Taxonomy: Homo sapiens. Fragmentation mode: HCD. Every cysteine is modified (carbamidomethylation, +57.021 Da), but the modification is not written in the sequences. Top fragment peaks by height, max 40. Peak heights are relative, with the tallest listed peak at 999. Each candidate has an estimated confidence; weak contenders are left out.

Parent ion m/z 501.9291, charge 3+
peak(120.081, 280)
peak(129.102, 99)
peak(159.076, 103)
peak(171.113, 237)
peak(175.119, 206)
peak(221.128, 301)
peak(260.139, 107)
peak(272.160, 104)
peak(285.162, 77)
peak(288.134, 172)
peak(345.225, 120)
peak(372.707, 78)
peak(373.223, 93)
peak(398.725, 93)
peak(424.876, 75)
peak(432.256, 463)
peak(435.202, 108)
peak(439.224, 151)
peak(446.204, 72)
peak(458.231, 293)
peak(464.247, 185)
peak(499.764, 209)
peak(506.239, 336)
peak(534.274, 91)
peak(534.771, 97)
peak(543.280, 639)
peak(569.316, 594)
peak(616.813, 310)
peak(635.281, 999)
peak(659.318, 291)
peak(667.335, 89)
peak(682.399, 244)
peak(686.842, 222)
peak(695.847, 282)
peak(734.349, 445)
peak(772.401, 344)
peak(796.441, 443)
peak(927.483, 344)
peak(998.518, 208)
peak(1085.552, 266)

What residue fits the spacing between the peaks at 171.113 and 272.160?
A difference of 101.047 is observed; it matches threonine (T), residue mass 101.048.

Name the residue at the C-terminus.
Arginine (R)

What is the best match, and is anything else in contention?
IGTFSAMNLHSGLR
Confidence: confident, 99%

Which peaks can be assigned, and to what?
543.280 -> y10^2+ | 569.316 -> y5 | 432.256 -> y4 | 796.441 -> y7 | 927.483 -> y8 | 616.813 -> y11^2+ | 695.847 -> y13^2+ | 120.081 -> imm(F) | 1085.552 -> y10 | 682.399 -> y6 | 171.113 -> b2 | 686.842 -> y13-H2O^2+ | 499.764 -> y9^2+ | 998.518 -> y9 | 175.119 -> y1 | 464.247 -> y8^2+ | 345.225 -> y3 | 272.160 -> b3 | 159.076 -> internal-GT | 534.771 -> y10-NH3^2+ | 398.725 -> y7^2+ | 534.274 -> y10-H2O^2+ | 667.335 -> y12^2+ | 285.162 -> y5^2+

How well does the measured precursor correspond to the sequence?
Against the calculated m/z of 501.9294, the error is -0.6 ppm.